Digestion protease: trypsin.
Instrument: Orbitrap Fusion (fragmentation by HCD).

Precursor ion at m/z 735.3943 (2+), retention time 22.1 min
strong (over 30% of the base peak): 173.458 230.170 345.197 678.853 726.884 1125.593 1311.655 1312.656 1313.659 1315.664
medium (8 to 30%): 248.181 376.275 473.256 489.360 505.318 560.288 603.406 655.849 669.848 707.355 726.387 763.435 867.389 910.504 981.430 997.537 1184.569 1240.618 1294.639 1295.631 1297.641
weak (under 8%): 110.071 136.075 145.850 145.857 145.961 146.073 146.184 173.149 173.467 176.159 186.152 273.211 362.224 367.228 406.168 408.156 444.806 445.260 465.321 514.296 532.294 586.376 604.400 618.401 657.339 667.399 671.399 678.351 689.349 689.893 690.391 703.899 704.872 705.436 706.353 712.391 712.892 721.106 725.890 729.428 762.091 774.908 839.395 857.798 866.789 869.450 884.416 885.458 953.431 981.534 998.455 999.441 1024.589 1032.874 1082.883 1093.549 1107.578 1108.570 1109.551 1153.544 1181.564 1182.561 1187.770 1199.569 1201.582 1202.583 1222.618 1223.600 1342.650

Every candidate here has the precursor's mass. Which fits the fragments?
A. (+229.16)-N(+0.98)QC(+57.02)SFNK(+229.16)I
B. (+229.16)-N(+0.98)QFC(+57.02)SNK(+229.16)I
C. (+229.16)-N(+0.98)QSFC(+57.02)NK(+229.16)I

C = (+229.16)-N(+0.98)QSFC(+57.02)NK(+229.16)I. How many b and y ions match? 9 for A, 9 for B and 13 for C.

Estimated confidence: 0.99
Labelled peaks: cleaved tag (230.170), b(1) (345.197), a(2) (445.260), b(2) (473.256), y(2) (489.360), a(3) (532.294), b(3) (560.288), y(3)-NH3 (586.376), y(3) (603.406), b(7)++ (669.848), b(4)-H2O (689.349), b(4) (707.355), precursor-H2O++ (726.387), precursor-NH3++ (726.884), y(4) (763.435), a(5) (839.395), b(5) (867.389), y(5) (910.504), a(6) (953.431), b(6) (981.430), y(6) (997.537), y(7)-H2O (1107.578), y(7)-NH3 (1108.570), y(7) (1125.593)